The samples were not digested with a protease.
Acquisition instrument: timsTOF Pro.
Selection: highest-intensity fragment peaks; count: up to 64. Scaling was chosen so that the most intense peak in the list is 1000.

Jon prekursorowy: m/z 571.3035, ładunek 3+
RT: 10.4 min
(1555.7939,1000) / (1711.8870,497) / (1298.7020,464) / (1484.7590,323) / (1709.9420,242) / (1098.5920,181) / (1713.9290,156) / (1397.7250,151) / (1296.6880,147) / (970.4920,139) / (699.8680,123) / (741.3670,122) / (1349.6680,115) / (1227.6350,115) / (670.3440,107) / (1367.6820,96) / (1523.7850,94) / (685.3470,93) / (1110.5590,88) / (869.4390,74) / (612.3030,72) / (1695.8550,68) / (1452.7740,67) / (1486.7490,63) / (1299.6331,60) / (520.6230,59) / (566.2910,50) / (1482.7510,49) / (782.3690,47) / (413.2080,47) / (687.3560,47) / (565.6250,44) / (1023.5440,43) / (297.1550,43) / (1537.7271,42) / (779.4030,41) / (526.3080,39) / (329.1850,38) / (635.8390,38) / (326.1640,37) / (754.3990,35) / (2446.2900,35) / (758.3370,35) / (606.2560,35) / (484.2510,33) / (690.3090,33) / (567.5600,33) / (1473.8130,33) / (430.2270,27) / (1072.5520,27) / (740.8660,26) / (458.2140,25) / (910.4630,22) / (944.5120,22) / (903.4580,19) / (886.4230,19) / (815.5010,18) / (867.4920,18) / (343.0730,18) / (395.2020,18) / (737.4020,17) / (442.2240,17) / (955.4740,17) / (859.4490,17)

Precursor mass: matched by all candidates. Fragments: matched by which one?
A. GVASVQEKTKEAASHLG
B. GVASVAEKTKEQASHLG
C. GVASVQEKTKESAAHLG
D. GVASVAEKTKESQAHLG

B = GVASVAEKTKEQASHLG.

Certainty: very strong
Assignments: 1555.7939 -> y15, 1711.8870 -> precursor, 1484.7590 -> y14, 1098.5920 -> y10, 1397.7250 -> y13, 970.4920 -> y9, 741.3670 -> y7, 1227.6350 -> y11, 1523.7850 -> b15, 685.3470 -> b14-NH3²⁺, 869.4390 -> y8, 612.3030 -> y6, 413.2080 -> y4, 565.6250 -> precursor-NH3³⁺, 297.1550 -> b4-H2O, 484.2510 -> y5, 430.2270 -> int(AEKT), 395.2020 -> y4-H2O